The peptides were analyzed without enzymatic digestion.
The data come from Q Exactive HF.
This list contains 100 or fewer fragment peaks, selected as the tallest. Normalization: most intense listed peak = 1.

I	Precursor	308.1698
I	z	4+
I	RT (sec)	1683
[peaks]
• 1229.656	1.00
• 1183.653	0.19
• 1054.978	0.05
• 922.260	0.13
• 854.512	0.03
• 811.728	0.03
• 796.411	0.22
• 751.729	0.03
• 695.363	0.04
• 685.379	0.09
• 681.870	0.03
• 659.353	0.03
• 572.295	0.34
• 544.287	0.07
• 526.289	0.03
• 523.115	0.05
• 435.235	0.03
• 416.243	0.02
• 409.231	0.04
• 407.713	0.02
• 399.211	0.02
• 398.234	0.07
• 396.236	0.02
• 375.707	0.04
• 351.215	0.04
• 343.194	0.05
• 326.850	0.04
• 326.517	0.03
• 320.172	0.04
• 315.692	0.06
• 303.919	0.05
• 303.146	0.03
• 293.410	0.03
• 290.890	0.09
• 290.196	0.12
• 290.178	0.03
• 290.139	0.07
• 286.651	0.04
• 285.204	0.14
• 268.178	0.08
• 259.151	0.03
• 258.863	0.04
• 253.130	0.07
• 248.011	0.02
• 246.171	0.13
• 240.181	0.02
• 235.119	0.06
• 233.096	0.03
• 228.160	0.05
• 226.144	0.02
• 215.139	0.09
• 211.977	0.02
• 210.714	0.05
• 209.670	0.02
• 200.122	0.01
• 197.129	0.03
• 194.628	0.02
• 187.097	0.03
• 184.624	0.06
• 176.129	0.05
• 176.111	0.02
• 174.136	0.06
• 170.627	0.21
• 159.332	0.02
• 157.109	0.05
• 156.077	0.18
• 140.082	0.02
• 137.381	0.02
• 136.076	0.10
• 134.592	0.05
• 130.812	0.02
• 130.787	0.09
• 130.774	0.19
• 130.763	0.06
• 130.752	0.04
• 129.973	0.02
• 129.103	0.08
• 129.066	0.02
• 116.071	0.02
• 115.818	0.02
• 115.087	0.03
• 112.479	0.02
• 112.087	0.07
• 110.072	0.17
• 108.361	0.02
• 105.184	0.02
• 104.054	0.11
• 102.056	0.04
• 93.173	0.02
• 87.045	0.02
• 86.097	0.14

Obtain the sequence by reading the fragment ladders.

Converting the precursor at m/z 308.1698 (4+) to neutral mass gives 1228.650 Da.

Take water plus a proton (19.018) as the start and read the y series from the C-terminus:
y1 156.077: +137.059 = H
y2 253.130: +97.053 = P
y3 409.231: +156.101 = R
y4 572.295: +163.064 = Y
y5 685.379: +113.084 = L/I
Beyond the last y ion, up to the whole peptide (MH+): 544.28 = a gap (residues unknown)

Starting from a proton (1.007), the b series reads from the N-terminus:
b2 285.204: +284.197 = maybe K + R; order not shown
b3 416.243: +131.039 = M

The complement of y 685.379 lies 129.04 from b 416.243: E

Partial sequence: [gap 284.197]MELYRPH. L = Leu or Ile.

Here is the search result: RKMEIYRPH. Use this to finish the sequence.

284.197 Da is RK, whose residues add up to 284.196.
The peptide's calculated mass is 1228.650 Da.

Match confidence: secure
Labelled peaks:
  156.077 y(1)
  253.130 y(2)
  409.231 y(3)
  572.295 y(4)
  286.651 y(4) 2+
  685.379 y(5)
  343.194 y(5) 2+
  407.713 y(6) 2+
  285.204 b(2)
  416.243 b(3)
  326.517 b(7) 3+
  235.119 y(2)-H2O
  796.411 y(6)-H2O
  268.178 b(2)-NH3
  134.592 b(2)-NH3 2+
  398.234 b(3)-H2O
  1229.656 p
  86.097 immonium L/I
  102.056 immonium E
  104.054 immonium M
  110.072 immonium H
  112.087 immonium R-NH3
  136.076 immonium Y